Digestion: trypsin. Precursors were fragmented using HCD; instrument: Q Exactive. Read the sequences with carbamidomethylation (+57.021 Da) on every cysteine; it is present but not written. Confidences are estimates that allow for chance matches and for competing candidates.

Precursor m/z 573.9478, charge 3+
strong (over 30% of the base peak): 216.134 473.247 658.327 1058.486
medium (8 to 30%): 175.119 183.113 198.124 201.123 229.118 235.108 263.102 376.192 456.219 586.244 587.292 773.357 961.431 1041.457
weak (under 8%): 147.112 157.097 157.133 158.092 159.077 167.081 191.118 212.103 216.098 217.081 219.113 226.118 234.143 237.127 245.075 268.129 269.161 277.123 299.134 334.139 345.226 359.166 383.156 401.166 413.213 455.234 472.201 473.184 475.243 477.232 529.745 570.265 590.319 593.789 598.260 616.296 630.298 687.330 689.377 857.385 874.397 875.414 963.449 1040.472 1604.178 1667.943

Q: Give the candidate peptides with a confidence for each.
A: LDFASKPSTDANPNSR
Confidence: almost certain
Also possible: none found

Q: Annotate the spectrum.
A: {"175.119": "y1", "473.247": "y4", "237.127": "y4^2", "587.292": "y5", "658.327": "y6", "773.357": "y7", "874.397": "y8", "961.431": "y9", "1058.486": "y10", "529.745": "y10^2", "593.789": "y11^2", "229.118": "b2", "158.092": "y1-NH3", "359.166": "y3-NH3", "455.234": "y4-H2O", "456.219": "y4-NH3", "570.265": "y5-NH3", "1040.472": "y10-H2O", "1041.457": "y10-NH3", "201.123": "a2", "159.077": "int(AS)", "191.118": "int(FA-CO)", "198.124": "int(SK-H2O)", "212.103": "int(NP)", "216.134": "int(SK)", "217.081": "int(TD)", "219.113": "int(FA)", "235.108": "int(DF-CO)", "263.102": "int(DF)", "299.134": "int(PNS)", "334.139": "int(DFA)", "401.166": "int(PSTD)", "472.201": "int(PSTDA)", "586.244": "int(PSTDAN)"}

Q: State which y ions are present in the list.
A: y1, y4, y5, y6, y7, y8, y9, y10 and y11.

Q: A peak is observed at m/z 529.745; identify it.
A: For m/z 529.745, the assignment is y10^2: the last 10 residues (PSTDANPNSR), charge 2+.

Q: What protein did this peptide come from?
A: Nuclear localization sequence-binding protein (MMYC01_202858, A0A175WAX0), residues 192 to 207.